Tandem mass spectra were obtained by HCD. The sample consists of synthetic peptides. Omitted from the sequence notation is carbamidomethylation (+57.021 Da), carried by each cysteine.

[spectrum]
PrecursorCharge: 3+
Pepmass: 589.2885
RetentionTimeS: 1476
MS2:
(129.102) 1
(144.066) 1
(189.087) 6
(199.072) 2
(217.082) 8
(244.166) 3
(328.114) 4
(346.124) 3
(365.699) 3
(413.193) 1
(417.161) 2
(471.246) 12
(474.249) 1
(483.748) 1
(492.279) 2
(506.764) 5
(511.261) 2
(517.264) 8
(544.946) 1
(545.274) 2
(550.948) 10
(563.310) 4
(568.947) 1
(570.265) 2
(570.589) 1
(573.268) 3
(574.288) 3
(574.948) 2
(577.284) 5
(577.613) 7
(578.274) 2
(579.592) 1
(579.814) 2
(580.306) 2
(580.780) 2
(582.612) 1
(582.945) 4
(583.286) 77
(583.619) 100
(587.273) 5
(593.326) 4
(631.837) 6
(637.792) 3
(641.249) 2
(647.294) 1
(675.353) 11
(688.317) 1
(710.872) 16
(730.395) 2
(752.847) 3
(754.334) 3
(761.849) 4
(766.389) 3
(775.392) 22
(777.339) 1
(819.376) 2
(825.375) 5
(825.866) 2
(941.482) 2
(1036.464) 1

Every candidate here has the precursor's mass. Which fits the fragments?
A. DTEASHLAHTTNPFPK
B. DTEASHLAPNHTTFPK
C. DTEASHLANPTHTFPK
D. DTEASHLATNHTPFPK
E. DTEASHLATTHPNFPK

Choice B (DTEASHLAPNHTTFPK). Matches (b and y ions) = 18 for A, 25 for B, 23 for C, 18 for D and 18 for E.

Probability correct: 99%
Annotation:
* 129.102 = y1-H2O
* 189.087 = a2
* 199.072 = b2-H2O
* 217.082 = b2
* 244.166 = y2
* 328.114 = b3-H2O
* 346.124 = b3
* 365.699 = y6²⁺
* 413.193 = b8²⁺
* 417.161 = b4
* 471.246 = y8²⁺
* 474.249 = y13³⁺
* 492.279 = y4
* 506.764 = y9²⁺
* 517.264 = y14³⁺
* 550.948 = y15³⁺
* 563.310 = y10²⁺
* 583.286 = parent-H2O³⁺
* 583.619 = parent-NH3³⁺
* 587.273 = b11²⁺
* 593.326 = y5
* 631.837 = y11²⁺
* 637.792 = b12²⁺
* 641.249 = b6
* 675.353 = y12²⁺
* 688.317 = b13²⁺
* 710.872 = y13²⁺
* 730.395 = y6
* 752.847 = b14-H2O²⁺
* 754.334 = b7
* 761.849 = b14²⁺
* 766.389 = y14-H2O²⁺
* 775.392 = y14²⁺
* 825.375 = b8
* 941.482 = y8
* 1036.464 = b10